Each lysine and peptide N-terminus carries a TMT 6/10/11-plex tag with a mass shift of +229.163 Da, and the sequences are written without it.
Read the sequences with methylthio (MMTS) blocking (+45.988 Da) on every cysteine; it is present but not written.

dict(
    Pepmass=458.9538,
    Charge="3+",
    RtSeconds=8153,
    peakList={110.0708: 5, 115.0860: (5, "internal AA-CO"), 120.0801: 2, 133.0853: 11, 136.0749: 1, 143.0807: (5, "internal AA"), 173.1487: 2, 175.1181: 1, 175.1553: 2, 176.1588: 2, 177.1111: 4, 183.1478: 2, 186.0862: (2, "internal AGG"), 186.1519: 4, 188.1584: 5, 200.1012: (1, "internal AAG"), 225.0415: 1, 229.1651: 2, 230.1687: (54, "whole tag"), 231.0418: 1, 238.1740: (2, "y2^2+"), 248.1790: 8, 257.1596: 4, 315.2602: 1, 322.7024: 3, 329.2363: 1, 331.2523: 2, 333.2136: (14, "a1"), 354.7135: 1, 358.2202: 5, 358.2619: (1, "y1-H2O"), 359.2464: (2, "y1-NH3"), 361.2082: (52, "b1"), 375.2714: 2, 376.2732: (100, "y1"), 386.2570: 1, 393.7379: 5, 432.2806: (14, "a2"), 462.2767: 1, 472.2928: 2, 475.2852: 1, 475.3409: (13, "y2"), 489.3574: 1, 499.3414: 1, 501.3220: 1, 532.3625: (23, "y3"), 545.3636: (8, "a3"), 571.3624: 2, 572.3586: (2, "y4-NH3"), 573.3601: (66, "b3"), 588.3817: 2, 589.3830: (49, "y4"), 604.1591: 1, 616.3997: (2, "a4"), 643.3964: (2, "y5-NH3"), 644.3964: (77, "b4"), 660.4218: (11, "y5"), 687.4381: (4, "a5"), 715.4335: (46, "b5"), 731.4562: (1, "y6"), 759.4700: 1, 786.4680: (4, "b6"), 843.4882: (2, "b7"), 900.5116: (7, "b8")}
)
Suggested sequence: MVLAAAGGVK - very high
Precursor mass error: -5.4 ppm
Matched intensity: 86%
Backbone bonds with an ion: 8 of 9
Source protein: Cytochrome b-c1 complex subunit 1, mitochondrial (Uqcrc1, Q68FY0)
Protein positions: 229-238
Neutral mass: 1373.840 Da
Order not fixed by the main ion series: V2-L3

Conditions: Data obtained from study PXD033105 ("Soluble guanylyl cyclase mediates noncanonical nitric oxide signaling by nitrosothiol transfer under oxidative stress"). The study's record names Mus musculus and Rattus norvegicus. The proteins had been digested by trypsin. Instrument of acquisition: Q Exactive HF.